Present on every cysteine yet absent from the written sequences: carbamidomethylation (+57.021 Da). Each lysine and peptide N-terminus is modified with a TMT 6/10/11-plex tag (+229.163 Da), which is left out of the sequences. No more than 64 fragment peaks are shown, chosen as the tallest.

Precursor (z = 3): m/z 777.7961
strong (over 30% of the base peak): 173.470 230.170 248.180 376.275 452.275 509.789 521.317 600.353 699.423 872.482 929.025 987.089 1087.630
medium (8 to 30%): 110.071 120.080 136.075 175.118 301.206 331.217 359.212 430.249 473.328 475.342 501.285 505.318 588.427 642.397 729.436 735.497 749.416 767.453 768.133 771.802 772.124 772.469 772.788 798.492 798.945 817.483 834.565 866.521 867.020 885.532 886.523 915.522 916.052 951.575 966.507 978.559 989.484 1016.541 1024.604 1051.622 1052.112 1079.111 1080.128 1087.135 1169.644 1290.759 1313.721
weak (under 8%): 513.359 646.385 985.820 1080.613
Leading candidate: EAAVVVSRPGSGSAVFLVK, 0.99
Modifications: only the fixed ones | Precursor error: -2.7 ppm | Intensity explained: 56% | Backbone bonds with an ion: 13 of 18 | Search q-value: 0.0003 | Order not fixed by the main ion series: P9-A14
Peak annotations: imm(F) 120.080 | tag ion 230.170 | a1 331.217 | b1 359.212 | y1 376.275 | b2 430.249 | y2 475.342 | b3 501.285 | b8 2+ 521.317 | y3 588.427 | b4 600.353 | b5 699.423 | y4 735.497 | b14 2+ 749.416 | y13 2+ 767.453 | precursor-H2O 3+ 771.802 | precursor-NH3 3+ 772.124 | b6 798.492 | b15 2+ 798.945 | y5 834.565 | y15 2+ 866.521 | y15 2+ iso1 867.020 | b16 2+ 872.482 | b7 885.532 | y16 2+ 916.052 | b17 2+ 929.025 | y17 2+ 951.575 | b18 2+ 978.559 | y18 2+ 987.089 | b8-NH3 1024.604 | y11 1290.759

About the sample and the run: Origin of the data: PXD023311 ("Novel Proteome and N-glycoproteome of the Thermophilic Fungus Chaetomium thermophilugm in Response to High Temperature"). The sample comes from Thermochaetoides thermophila. Sample conditions: strain: CGMCC 3.17990; material: mycelium; medium: CCM medium; time: 3 days growth; temperature: 30, 50 and 55 °C mixed in one TMT set; fraction: 6. Proteolysis was carried out with trypsin. Measured on Q Exactive Plus (HCD).